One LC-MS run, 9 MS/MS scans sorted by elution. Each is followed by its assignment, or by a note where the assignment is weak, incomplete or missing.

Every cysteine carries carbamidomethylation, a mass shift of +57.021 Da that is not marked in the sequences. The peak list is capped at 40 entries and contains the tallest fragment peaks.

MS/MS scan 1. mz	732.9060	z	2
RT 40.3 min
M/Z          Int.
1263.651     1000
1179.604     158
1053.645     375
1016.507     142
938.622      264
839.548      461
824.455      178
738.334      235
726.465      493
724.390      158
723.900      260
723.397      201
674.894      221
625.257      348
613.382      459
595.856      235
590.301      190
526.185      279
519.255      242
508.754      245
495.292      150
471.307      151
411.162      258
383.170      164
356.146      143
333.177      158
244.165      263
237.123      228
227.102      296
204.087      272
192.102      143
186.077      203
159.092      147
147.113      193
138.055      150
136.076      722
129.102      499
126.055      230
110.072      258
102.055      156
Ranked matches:
- DTGHDVIIGVRPGK with an M+1 precursor (99%)
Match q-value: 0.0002; Stretches of unproven order: T2-G3, G9-G13
Fragment assignments:
- 110.072: immonium H
- 129.102: y1-H2O
- 147.113: y1
- 383.170: a4
- 411.162: b4
- 526.185: b5
- 595.856: y11(2+)
- 613.382: y6
- 625.257: b6
- 674.894: y13(2+)
- 723.397: prec-H2O(2+)
- 723.900: prec-NH3(2+)
- 726.465: y7
- 738.334: b7
- 839.548: y8
- 938.622: y9
- 1053.645: y10

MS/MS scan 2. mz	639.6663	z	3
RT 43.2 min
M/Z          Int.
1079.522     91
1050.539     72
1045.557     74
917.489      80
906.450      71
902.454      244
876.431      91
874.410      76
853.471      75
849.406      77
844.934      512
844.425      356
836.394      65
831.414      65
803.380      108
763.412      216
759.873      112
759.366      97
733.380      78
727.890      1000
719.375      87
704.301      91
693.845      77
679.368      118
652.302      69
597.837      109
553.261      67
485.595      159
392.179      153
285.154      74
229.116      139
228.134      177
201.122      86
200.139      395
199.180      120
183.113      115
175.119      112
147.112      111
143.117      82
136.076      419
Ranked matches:
- NIGIMAHVDAGKTTTTER with an M+2 precursor (85%)
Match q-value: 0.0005; Stretches of unproven order: N1-I2, A6-G11, K12-E17
Fragment assignments:
- 175.119: y1
- 200.139: a2
- 228.134: b2
- 285.154: b3
- 693.845: y13(2+)
- 719.375: b7-H2O
- 759.366: y14(2+)
- 759.873: y14(2+)+i
- 844.425: y16(2+)
- 844.934: y16(2+)+i
- 876.431: y8-NH3
- 1079.522: b11

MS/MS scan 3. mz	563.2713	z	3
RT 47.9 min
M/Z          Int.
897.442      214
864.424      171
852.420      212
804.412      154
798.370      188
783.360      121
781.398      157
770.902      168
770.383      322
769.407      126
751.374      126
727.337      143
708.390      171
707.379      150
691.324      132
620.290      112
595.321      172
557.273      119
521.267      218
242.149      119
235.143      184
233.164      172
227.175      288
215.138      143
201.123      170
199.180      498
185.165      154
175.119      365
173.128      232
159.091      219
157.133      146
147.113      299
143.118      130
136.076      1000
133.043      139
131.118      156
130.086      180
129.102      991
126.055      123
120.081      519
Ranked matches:
- KGEEVTEMWYEKR with an M+3 precursor (70%)
Fragment assignments:
- 136.076: immonium Y
- 159.091: immonium W
- 175.119: y1
- 595.321: y4
- 781.398: y5

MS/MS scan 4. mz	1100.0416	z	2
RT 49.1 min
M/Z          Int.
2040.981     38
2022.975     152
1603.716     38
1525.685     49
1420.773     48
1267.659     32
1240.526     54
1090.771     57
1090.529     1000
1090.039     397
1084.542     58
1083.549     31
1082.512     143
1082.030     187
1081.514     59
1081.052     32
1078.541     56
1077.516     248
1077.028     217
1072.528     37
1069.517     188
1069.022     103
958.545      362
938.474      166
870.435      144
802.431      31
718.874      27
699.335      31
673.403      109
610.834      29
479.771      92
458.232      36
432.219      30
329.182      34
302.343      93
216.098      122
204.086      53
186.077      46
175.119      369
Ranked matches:
- SQLETTTSEFDREKLQER with an M+2 precursor (99%)
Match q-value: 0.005; Stretches of unproven order: S1-Q2, S8-E9, F10-D11, K14-L15, Q16-E17
Fragment assignments:
- 175.119: y1
- 216.098: b2
- 329.182: b3
- 432.219: y3
- 458.232: b4
- 610.834: y9(2+)
- 673.403: y5
- 718.874: y11(2+)
- 802.431: y6
- 870.435: y14(2+)
- 938.474: b16-H2O(2+)
- 958.545: y7
- 1090.039: prec-H2O(2+)
- 1090.529: prec-NH3(2+)
- 2022.975: b17

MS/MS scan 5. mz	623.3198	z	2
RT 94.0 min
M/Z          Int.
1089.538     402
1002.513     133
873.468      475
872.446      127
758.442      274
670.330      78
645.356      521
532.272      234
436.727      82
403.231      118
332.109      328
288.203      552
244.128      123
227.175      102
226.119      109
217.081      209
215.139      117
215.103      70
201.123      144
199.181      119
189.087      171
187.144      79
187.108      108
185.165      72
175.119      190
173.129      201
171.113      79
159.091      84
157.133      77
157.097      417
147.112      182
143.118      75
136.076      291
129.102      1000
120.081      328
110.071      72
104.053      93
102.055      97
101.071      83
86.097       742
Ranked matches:
- GVSEDILEDLR (50%)
- GVSEDIIEDLR (50%)
Fragment assignments, taking the likeliest candidate:
- 86.097: immonium L/I
- 102.055: immonium E
- 129.102: a2
- 157.097: b2
- 175.119: y1
- 187.108: internal VS
- 189.087: internal SE-CO
- 199.181: internal IL-CO
- 217.081: internal SE
- 226.119: b3-H2O
- 227.175: internal IL
- 244.128: b3
- 288.203: y2
- 332.109: internal SED
- 403.231: y3
- 532.272: y4
- 645.356: y5
- 758.442: y6
- 873.468: y7
- 1002.513: y8
- 1089.538: y9

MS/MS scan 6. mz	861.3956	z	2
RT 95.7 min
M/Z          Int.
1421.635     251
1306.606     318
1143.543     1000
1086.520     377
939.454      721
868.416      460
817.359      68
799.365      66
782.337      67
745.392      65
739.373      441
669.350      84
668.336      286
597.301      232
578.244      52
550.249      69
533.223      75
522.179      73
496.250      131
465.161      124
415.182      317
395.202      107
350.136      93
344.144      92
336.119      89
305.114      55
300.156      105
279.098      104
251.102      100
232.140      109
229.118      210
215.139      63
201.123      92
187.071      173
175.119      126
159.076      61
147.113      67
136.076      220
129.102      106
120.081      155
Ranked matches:
- ADIDYGFAEADTTFGK with an M+1 precursor (99%)
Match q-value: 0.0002; Stretches of unproven order: A1-D2, D11-G15
Fragment assignments:
- 120.081: immonium F
- 129.102: y1-H2O
- 136.076: immonium Y
- 147.113: y1
- 159.076: a2
- 187.071: b2
- 279.098: internal DY
- 300.156: b3
- 415.182: b4
- 578.244: b5
- 668.336: y6
- 739.373: y7
- 782.337: b7
- 868.416: y8
- 939.454: y9
- 1086.520: y10
- 1143.543: y11
- 1306.606: y12
- 1421.635: y13

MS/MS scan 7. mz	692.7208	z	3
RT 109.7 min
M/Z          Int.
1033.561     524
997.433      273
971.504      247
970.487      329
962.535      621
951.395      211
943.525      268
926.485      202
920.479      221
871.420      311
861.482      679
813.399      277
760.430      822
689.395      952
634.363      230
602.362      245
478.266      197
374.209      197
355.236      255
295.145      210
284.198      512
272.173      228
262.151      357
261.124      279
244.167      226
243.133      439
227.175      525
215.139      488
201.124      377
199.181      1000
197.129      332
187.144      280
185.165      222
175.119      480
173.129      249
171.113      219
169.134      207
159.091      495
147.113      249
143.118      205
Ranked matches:
- LIGAPYLASGVATTASNLLSR with an M+1 precursor (99%)
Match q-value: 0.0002; Stretches of unproven order: P5-G10, N17-L19
Fragment assignments:
- 143.118: internal IG-CO
- 171.113: internal IG
- 173.129: internal LS-CO
- 175.119: y1
- 199.181: a2
- 201.124: internal LS
- 227.175: b2
- 261.124: internal PY
- 262.151: y2
- 284.198: b3
- 355.236: b4
- 374.209: internal PYL
- 602.362: y5
- 689.395: y6
- 760.430: y7
- 861.482: y8
- 943.525: b10
- 962.535: y9
- 1033.561: y10

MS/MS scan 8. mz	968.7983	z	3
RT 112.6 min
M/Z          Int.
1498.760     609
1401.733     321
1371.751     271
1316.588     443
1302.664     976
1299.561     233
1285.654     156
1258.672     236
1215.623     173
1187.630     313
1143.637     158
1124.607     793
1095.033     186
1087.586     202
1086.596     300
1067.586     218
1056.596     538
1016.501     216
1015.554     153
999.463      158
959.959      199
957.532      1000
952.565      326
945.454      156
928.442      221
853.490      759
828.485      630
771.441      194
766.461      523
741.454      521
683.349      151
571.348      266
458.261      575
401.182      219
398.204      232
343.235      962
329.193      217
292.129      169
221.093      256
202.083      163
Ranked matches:
- NSPVGTGFNAAN[Deamidated]GEWVDMVESGIIDPVK (45%)
- NSPVGTGFNAANGEWVDMVESGIIDPVK with an M+1 precursor (40%)
Fragment assignments, taking the likeliest candidate:
- 202.083: b2
- 343.235: y3
- 398.204: b4
- 401.182: internal WVD
- 458.261: y4
- 571.348: y5
- 741.454: y7
- 828.485: y8
- 957.532: y9
- 999.463: b11-NH3
- 1056.596: y10
- 1187.630: y11
- 1299.561: b14-H2O
- 1302.664: y12
- 1401.733: y13

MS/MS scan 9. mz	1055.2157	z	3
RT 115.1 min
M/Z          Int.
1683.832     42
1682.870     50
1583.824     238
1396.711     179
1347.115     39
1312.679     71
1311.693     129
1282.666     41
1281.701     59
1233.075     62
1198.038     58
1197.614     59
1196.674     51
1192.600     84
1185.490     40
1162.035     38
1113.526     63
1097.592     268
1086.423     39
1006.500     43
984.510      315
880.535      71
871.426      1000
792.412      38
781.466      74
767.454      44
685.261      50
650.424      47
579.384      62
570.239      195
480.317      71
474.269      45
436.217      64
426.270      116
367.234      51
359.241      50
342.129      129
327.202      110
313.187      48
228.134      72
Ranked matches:
- LGIPVVAMVDTNADPDEIDVIIPANDDAIR with an M+2 precursor (90%)
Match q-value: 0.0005; Stretches of unproven order: L1-V5, D10-A13, P15-I18, P23-D26, A28-R30
Fragment assignments:
- 342.129: internal PDE
- 359.241: y3
- 367.234: internal GIPV
- 436.217: y8(2+)
- 474.269: y4
- 480.317: b5
- 570.239: internal PDEID
- 579.384: b6
- 650.424: b7
- 781.466: b8
- 871.426: y8
- 880.535: b9
- 984.510: y9
- 1097.592: y10
- 1196.674: y11
- 1281.701: b13
- 1311.693: y12
- 1396.711: b14

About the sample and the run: The digestion used trypsin.